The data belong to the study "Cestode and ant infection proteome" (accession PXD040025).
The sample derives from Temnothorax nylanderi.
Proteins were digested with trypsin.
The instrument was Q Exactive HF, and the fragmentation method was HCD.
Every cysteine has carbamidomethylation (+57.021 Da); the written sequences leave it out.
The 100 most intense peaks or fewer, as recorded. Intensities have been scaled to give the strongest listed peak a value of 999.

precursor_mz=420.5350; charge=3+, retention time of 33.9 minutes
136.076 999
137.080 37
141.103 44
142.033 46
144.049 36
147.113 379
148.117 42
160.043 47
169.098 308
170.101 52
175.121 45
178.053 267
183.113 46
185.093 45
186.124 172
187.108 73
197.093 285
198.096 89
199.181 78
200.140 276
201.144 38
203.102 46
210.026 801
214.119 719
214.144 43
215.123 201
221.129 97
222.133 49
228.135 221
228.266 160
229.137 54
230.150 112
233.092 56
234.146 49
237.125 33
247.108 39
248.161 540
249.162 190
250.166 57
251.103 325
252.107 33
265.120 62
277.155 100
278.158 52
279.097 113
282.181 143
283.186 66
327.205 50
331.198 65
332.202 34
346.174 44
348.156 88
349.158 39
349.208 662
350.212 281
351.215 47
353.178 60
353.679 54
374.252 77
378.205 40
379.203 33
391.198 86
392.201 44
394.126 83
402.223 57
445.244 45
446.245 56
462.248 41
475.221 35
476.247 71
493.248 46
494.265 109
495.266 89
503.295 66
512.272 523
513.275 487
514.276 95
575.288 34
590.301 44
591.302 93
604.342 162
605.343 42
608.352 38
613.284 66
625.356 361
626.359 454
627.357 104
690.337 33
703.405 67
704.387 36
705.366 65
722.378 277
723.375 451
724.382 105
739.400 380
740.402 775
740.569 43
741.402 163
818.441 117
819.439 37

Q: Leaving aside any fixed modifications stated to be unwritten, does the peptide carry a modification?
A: None.

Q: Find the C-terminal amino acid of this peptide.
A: K, that is, lysine.

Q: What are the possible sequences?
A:
  YDYDVTEARK, probability 99%

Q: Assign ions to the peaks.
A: 136.076 imm(Y); 137.080 imm(Y) M+1; 147.113 y1; 148.117 y1 M+1; 251.103 a2; 252.107 a2 M+1; 279.097 b2; 374.252 y3; 503.295 y4; 604.342 y5; 605.343 y5 M+1; 703.405 y6; 818.441 y7; 819.439 y7 M+1
Another precursor seems to contribute: VNIYTTK/2 at m/z 419.74, with 214.119 b2; 248.161 y2; 327.205 b3; 349.208 y3; 512.272 y4; 625.356 y5; 739.400 y6